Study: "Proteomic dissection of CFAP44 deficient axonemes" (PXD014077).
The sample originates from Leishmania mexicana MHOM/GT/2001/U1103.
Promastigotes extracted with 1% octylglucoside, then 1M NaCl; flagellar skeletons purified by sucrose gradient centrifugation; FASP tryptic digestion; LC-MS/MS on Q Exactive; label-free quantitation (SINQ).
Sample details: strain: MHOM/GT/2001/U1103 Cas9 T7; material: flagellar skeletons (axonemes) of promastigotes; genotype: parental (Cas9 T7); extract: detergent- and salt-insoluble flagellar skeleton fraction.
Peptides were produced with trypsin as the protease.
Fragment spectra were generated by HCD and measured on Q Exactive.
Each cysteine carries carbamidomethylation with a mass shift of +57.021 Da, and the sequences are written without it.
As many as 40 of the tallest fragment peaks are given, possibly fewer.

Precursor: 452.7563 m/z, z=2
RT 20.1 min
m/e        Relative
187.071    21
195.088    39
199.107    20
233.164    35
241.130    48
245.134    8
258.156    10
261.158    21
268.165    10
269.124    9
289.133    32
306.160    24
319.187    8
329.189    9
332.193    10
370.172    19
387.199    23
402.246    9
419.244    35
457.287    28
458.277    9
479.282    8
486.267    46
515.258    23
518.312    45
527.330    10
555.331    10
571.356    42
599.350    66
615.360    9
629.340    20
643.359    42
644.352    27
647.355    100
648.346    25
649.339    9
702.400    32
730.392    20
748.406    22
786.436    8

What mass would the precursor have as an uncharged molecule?
Taking the proton mass 1.00728 off the m/z and then multiplying by 2 gives 903.498 Da.

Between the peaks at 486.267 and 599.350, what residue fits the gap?
The two peaks differ by 113.083; this matches leucine or isoleucine (L/I), residue mass 113.084.

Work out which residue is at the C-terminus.
It is arginine (R).

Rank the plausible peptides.
* TREVLMR [99%]

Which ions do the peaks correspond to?
- 306.160: y2
- 419.244: y3
- 518.312: y4
- 647.355: y5
- 258.156: b2
- 387.199: b3
- 486.267: b4
- 599.350: b5
- 730.392: b6
- 289.133: y2-NH3
- 629.340: y5-H2O
- 786.436: y6-NH3
- 241.130: b2-NH3
- 370.172: b3-NH3
- 571.356: a5
- 702.400: a6
- 245.134: internal LM

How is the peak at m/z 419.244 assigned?
That's y3 at m/z 419.244, in other words the last 3 residues (LMR), charge 1+.

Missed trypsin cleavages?
Count: 1. Location: after R2.

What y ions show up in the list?
y2, y3, y4 and y5.